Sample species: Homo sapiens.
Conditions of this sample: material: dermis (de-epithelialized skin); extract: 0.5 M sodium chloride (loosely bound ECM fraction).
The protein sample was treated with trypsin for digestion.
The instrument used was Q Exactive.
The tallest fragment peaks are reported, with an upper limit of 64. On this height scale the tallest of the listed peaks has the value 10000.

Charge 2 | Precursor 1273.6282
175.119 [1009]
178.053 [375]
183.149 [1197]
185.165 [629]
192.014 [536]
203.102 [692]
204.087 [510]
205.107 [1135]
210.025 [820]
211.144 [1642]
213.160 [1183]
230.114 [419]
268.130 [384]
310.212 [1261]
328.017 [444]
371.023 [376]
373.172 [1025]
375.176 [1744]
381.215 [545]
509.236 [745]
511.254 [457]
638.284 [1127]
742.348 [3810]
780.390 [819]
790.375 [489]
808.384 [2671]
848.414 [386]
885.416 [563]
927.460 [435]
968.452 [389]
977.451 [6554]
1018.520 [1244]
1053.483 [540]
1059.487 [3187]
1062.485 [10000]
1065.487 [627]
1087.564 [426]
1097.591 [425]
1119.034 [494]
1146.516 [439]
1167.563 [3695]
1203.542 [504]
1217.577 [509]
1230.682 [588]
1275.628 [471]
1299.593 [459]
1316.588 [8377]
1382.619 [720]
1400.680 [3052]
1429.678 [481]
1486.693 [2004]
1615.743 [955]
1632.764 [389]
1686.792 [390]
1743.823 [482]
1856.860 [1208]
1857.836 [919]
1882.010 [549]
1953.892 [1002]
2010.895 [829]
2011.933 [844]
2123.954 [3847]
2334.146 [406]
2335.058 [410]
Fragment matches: 175.119 -> y1, 742.348 -> y7, 1059.487 -> y10, 1146.516 -> y11, 1203.542 -> y12, 1316.588 -> y13, 1429.678 -> y14, 1486.693 -> y15, 1615.743 -> y16, 808.384 -> y16++, 1686.792 -> y17, 1743.823 -> y18, 1856.860 -> y19, 1953.892 -> y20, 977.451 -> y20++, 2010.895 -> y21, 2123.954 -> y22, 1062.485 -> y22++, 1119.034 -> y23++, 2334.146 -> y24, 1167.563 -> y24++, 213.160 -> b2, 310.212 -> b3, 1230.682 -> b13, 968.452 -> y20-H2O++, 1053.483 -> y22-H2O++, 185.165 -> a2, 183.149 -> internal-PL-CO, 211.144 -> internal-PL, 268.130 -> internal-P(+15.99)GP, 381.215 -> internal-PLP(+15.99)G, 509.236 -> internal-P(+15.99)GPP(+15.99)GA
Sequence: IVPLP(+15.99)GPP(+15.99)GAEGLP(+15.99)GSP(+15.99)GFP(+15.99)GPQGDR, 0.70
Observed mass: 2545.242 Da